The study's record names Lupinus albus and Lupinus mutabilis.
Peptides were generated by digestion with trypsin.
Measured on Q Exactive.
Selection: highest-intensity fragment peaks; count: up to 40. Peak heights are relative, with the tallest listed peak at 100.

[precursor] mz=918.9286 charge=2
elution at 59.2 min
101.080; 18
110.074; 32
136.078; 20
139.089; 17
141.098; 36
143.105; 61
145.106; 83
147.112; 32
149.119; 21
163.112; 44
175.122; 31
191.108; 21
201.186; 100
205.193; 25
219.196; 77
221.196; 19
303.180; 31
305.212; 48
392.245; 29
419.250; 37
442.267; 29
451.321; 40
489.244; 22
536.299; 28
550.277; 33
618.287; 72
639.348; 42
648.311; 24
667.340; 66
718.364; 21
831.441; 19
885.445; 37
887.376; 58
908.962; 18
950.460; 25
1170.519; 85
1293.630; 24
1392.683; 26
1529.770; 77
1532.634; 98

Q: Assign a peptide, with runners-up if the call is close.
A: (itraq8)-SSGMPWPGDEGEQR (prob. 0.99)

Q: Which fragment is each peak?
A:
y1: 175.12
y2: 303.18
intact tag: 305.21
b1: 392.25
y4: 489.24
b3: 536.30
y5: 618.29
a4: 639.35
b4: 667.34
y8: 887.38
b6: 950.46
y10: 1170.52

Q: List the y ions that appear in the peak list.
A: y1, y2, y4, y5, y8 and y10.

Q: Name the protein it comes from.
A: Putative alpha-glucan, water dikinase (Lalb_Chr16g0392241, A0A6A4PAR8, Lupinus albus), residues 1233 to 1246.

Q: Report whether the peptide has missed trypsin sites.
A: No missed cleavages.